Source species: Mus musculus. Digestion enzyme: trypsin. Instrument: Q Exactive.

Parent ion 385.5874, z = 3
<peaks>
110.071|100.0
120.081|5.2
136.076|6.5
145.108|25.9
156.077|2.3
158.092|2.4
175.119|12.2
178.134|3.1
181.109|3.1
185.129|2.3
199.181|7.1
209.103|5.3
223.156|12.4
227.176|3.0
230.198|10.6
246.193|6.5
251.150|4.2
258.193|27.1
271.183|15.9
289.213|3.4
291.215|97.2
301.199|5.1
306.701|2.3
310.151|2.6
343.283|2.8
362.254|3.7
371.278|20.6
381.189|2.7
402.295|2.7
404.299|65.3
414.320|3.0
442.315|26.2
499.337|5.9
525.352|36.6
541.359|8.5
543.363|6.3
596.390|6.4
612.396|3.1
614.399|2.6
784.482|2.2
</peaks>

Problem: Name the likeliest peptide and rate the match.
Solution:
* [iTRAQ4plex]-IIATAHIK[iTRAQ4plex] 99%

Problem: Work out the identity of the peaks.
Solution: immonium H at 110.071, tag ion at 145.108, internal AH-CO at 181.109, internal IA at 185.129, internal AH at 209.103, internal HI-CO at 223.156, a1 at 230.198, internal HI at 251.150, b1 at 258.193, y3²⁺ at 271.183, y1 at 291.215, y4²⁺ at 306.701, internal TAH at 310.151, a2 at 343.283, b2 at 371.278, internal ATAH at 381.189, y2 at 404.299, a3 at 414.320, b3 at 442.315, b4-H2O at 525.352, y3 at 541.359, b4 at 543.363, b5-H2O at 596.390, y4 at 612.396, b5 at 614.399, y6 at 784.482

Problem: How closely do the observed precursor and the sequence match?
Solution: The computed m/z is 385.5882; the error is therefore -2.0 ppm.

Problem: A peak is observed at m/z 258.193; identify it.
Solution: Peak at m/z 258.193, assigned b1: the first residue (I), charge 1+.

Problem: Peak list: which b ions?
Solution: b1, b2, b3, b4 and b5.

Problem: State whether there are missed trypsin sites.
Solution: It has none.